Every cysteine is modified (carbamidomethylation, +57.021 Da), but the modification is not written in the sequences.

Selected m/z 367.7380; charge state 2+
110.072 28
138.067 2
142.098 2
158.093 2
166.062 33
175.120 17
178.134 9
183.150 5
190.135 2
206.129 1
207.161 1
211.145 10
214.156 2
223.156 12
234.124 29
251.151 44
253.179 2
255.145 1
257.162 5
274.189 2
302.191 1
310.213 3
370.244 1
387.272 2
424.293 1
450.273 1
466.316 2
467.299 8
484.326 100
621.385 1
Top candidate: IHPLVR (medium, 75%); else IHPIVR (very low, 15%)
Identified fragments (first sequence): 175.120 y1, 274.189 y2, 387.272 y3, 484.326 y4, 621.385 y5, 251.151 b2, 158.093 y1-17, 257.162 y2-17, 370.244 y3-17, 466.316 y4-18, 467.299 y4-17, 223.156 a2, 183.150 internal-PL-28, 211.145 internal-PL, 310.213 internal-PLV, 110.072 Imm-H

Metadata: The specimen is from Homo sapiens. Fragmentation was carried out by HCD.